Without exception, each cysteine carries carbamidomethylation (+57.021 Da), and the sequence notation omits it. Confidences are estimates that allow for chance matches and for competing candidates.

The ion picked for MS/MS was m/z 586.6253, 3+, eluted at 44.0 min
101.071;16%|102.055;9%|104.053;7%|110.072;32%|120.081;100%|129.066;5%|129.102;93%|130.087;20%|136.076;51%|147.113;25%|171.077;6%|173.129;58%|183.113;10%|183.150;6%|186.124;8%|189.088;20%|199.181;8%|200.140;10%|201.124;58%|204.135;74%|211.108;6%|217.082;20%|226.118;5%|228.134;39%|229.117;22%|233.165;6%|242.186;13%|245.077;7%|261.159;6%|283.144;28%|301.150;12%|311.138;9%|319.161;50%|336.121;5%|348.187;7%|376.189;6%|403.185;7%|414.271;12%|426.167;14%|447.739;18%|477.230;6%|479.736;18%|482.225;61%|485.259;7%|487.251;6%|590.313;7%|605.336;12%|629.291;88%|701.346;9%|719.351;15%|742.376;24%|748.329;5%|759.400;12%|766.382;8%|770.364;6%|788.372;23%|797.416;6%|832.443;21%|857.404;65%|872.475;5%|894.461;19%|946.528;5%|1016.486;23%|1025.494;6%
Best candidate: LKDEQSSIDIFYDGK 99%
Monoisotopic mass: 1756.8519 Da | Precursor mass error: +1.2 ppm | Intensity explained: 76% | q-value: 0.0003 | Protein match: pyridoxal kinase (thiD, S6A379)
Labelled peaks:
| m/z | ion |
|---|---|
| 120.081 | immonium F |
| 129.102 | y1-H2O+ |
| 629.291 | y5+ |
| 204.135 | y2+ |
| 857.404 | y7+ |
| 482.225 | y4+ |
| 173.129 | int SI-CO |
| 201.124 | int SI |
| 136.076 | immonium Y |
| 319.161 | y3+ |
| 283.144 | int FY-CO |
| 147.113 | y1+ |
| 742.376 | y6+ |
| 788.372 | b7+ |
| 1016.486 | b9+ |
| 229.117 | int ID |
| 130.087 | y1-NH3+ |
| 217.082 | int DE-CO |
| 101.071 | immonium Q |
| 426.167 | int FYD |
| 242.186 | b2+ |
| 301.150 | y3-H2O+ |
| 183.113 | int SI-H2O |
| 701.346 | b6+ |
| 102.055 | immonium E |
| 311.138 | int FY |
| 186.124 | y2-H2O+ |
| 245.077 | int DE |
| 403.185 | int SSID |
| 376.189 | int DIF |
| 477.230 | y8-NH3++ |
| 233.165 | int IF-CO |
| 261.159 | int IF |
| 770.364 | b7-H2O+ |
| 336.121 | int YDG |

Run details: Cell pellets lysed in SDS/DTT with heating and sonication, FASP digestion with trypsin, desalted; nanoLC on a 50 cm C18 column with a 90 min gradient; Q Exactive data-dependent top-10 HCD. Experimental condition: organism: Treponema pedis; material: cell pellet. enzyme=trypsin. MS/MS acquired on Q Exactive.